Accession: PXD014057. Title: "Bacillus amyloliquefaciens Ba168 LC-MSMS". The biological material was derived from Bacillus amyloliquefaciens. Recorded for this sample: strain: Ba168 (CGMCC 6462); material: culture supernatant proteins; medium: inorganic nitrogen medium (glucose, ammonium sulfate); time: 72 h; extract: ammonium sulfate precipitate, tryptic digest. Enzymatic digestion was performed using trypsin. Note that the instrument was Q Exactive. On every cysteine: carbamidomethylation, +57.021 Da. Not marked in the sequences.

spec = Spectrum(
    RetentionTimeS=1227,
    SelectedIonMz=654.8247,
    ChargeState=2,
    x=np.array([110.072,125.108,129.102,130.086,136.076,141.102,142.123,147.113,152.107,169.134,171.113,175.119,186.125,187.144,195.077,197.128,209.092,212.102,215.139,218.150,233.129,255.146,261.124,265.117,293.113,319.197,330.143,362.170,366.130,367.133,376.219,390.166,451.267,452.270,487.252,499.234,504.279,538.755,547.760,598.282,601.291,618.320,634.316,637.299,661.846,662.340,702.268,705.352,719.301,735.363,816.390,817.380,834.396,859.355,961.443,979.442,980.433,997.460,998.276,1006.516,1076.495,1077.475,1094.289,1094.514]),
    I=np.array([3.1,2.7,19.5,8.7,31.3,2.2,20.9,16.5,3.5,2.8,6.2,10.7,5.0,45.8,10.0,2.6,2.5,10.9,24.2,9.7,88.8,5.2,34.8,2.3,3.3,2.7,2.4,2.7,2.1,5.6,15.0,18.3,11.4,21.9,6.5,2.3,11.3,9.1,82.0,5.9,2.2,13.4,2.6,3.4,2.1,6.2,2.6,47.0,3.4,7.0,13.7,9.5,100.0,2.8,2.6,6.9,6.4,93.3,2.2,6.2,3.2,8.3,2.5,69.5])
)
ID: ITPYESNQGTAK [99%]
Modifications: none; Formula: C56H89N15O21; Theoretical neutral mass: 1307.6357 Da; Mass error: -0.7 ppm; Observed mass: 1307.635 Da; Residues the ladder does not order: none
Ions assigned: 129.10: y1-H2O | 130.09: y1-NH3 | 136.08: immonium Y | 147.11: y1 | 187.14: a2 | 197.13: b2-H2O | 215.14: b2 | 218.15: y2 | 233.13: int PY-CO | 261.12: int PY | 265.12: int YE-CO | 293.11: int YE | 319.20: y3 | 330.14: int SNQ | 362.17: int TPY | 376.22: y4 | 390.17: int PYE | 487.25: y5-NH3 | 499.23: y9++ | 504.28: y5 | 538.76: y10-H2O++ | 547.76: y10++ | 598.28: y11++ | 601.29: y6-NH3 | 618.32: y6 | 705.35: y7 | 719.30: int PYESNQ | 816.39: y8-H2O | 834.40: y8 | 979.44: y9-H2O | 980.43: y9-NH3 | 997.46: y9 | 1076.50: y10-H2O | 1077.48: y10-NH3 | 1094.51: y10